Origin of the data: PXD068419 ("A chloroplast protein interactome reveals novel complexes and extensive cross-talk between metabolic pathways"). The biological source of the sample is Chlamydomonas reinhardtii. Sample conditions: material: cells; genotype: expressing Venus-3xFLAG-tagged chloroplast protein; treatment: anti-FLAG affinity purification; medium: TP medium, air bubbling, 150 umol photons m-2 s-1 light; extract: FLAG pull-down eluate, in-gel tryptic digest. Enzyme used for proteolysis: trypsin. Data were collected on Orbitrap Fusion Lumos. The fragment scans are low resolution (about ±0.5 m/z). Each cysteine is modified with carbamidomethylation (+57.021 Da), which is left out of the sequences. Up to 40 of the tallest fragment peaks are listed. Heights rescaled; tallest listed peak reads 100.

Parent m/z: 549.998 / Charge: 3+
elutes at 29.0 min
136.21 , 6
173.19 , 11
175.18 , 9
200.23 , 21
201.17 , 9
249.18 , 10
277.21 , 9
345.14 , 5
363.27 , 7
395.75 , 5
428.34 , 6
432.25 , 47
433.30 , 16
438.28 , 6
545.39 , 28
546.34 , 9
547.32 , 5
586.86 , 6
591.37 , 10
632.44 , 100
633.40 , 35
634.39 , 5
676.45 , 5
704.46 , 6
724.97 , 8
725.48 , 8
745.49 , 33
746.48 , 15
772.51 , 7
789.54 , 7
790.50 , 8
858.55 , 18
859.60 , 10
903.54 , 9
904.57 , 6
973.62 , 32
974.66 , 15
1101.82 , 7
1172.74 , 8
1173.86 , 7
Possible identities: {"AKYLAKDILSLGSLR": "99%"}
Mods: none | Explained intensity: 84% | Protein: Small ribosomal subunit protein uS3c (rps3, Q08365) | Organism: Chlamydomonas reinhardtii | Neutral mass: 1646.972 Da | Stretches of unproven order: A1-K2, G12-L14
Peak assignments: 175.18 y1 | 432.25 y4 | 545.39 y5 | 632.44 y6 | 745.49 y7 | 858.55 y8 | 973.62 y9 | 1101.82 y10 | 1172.74 y11 | 586.86 y11²⁺ | 724.97 y13²⁺ | 200.23 b2 | 363.27 b3 | 790.50 b7 | 395.75 b7²⁺ | 903.54 b8 | 173.19 b3-H2O²⁺ | 772.51 b7-H2O | 136.21 imm Y | 433.30 y4 isotope | 546.34 y5 isotope | 633.40 y6 isotope | 746.48 y7 isotope | 859.60 y8 isotope | 904.57 b8 isotope | 974.66 y9 isotope | 1173.86 y11 isotope